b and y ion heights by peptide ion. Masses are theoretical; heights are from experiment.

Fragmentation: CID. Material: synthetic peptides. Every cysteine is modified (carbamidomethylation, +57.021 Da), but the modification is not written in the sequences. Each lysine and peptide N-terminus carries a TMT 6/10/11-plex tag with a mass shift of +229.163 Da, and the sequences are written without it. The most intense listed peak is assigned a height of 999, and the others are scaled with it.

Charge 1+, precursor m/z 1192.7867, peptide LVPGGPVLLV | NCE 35
343.254 -- 60 (b1) / 442.323 -- 340 (b2) /
539.375 -- 10 (b3) / 540.376 -- 20 (y5) /
596.397 -- 70 (b4) / 597.397 -- 20 (y6) /
653.418 -- 160 (b5) / 750.471 -- 40 (b6) /
751.471 -- 999 (y8) / 849.540 -- 290 (b7) /
850.540 -- 200 (y9) / 962.624 -- 649 (b8) /
1075.708 -- 799 (b9)

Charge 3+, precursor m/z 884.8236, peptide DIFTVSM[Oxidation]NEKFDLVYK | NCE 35
345.197 -- 200 (b1) / 376.276 -- 200 (y1) /
539.339 -- 400 (y2) / 605.350 -- 200 (b3) /
638.407 -- 200 (y3) / 685.926 -- 400 (y7^2+) /
751.492 -- 999 (y4) / 805.466 -- 200 (b5) /
820.442 -- 200 (b10^2+) / 866.518 -- 400 (y5) /
892.498 -- 400 (b6) / 924.503 -- 200 (y11^2+) /
951.490 -- 799 (b12^2+) / 1008.032 -- 200 (b13^2+) /
1013.587 -- 200 (y6) / 1057.566 -- 400 (b14^2+) /
1154.637 -- 200 (y15^2+)

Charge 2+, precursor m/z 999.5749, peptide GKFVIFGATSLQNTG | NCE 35
532.273 -- 18 (y5) / 604.384 -- 91 (b7^2+) /
619.305 -- 18 (y6) / 639.902 -- 145 (b8^2+) /
644.450 -- 73 (b2) / 690.426 -- 291 (b9^2+) /
720.352 -- 73 (y7) / 733.942 -- 291 (b10^2+) /
790.484 -- 218 (b11^2+) / 791.518 -- 164 (b3) /
848.411 -- 54 (y9) / 854.514 -- 999 (b12^2+) /
856.483 -- 54 (y14^2+) / 890.586 -- 436 (b4) /
911.535 -- 890 (b13^2+) / 962.059 -- 672 (b14^2+) /
1003.670 -- 164 (b5) / 1108.563 -- 36 (y11) /
1150.739 -- 272 (b6) / 1207.760 -- 91 (b7) /
1278.797 -- 218 (b8) / 1379.845 -- 164 (b9) /
1466.877 -- 91 (b10) / 1579.961 -- 127 (b11) /
1708.020 -- 36 (b12)